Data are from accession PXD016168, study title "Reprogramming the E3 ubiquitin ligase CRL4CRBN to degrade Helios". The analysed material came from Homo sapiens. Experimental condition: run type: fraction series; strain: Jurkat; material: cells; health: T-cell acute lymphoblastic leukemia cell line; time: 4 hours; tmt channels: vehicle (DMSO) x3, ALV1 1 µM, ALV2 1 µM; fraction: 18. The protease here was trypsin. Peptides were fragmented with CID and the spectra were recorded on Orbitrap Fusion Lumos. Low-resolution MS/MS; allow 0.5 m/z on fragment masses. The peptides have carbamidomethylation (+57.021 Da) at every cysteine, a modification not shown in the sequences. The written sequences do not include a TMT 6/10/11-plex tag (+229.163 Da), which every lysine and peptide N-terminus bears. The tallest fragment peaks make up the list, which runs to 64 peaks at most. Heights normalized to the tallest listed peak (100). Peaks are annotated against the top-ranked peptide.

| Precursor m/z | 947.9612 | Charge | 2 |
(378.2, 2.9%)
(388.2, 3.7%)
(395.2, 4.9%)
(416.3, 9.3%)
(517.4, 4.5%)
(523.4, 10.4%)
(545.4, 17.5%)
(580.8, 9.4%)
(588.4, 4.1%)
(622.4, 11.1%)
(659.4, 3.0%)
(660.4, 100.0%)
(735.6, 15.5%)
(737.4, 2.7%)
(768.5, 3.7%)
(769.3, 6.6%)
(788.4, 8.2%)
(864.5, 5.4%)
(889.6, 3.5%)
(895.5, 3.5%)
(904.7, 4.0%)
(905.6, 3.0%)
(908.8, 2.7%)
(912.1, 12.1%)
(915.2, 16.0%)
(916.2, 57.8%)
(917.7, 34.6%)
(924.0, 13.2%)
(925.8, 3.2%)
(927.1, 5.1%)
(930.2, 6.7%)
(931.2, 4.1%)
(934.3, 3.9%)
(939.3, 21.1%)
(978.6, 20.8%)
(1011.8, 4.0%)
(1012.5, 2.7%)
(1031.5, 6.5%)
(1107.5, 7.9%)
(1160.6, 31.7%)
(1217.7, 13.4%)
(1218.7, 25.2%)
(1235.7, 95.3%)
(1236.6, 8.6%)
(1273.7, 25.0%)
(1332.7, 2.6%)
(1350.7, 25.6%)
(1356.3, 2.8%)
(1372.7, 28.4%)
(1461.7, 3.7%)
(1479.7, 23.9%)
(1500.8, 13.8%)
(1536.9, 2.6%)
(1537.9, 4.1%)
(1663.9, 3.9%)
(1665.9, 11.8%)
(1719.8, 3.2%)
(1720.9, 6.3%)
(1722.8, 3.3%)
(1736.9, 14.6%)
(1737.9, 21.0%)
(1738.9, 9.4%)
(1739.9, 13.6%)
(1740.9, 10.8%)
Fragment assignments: 395.2: y3, 523.4: y4, 622.4: y5, 735.6: y6, 864.5: y7, 978.6: y8, 1107.5: y9, 1235.7: y10, 1350.7: y11, 1479.7: y12, 416.3: b1, 545.4: b2, 660.4: b3, 788.4: b4, 917.7: b5, 1031.5: b6, 1160.6: b7, 1273.7: b8, 1372.7: b9, 1500.8: b10, 1663.9: b11, 1720.9: b12, 378.2: y3-NH3, 1217.7: y10-H2O, 1218.7: y10-NH3, 1332.7: y11-H2O, 1461.7: y12-H2O, 388.2: a1, 517.4: a2, 889.6: a5, 939.3: prec-H2O(2+), 1236.6: y10+i
Candidates, best first:
1) WEDQENEIVQYGR (confidence 99%)
Elemental formula: C80[13C]4H124N21[15N]O28
Theoretical neutral mass: 1893.9060 Da
Mass error: +1.0 ppm
Intensity explained: 69%
Backbone bonds with an ion: 12 of 12
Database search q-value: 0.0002
Protein: Alpha-catulin (CTNNAL1, Q9UBT7)
Protein positions: 586-598
Organism: Homo sapiens
Order not fixed by the main ion series: none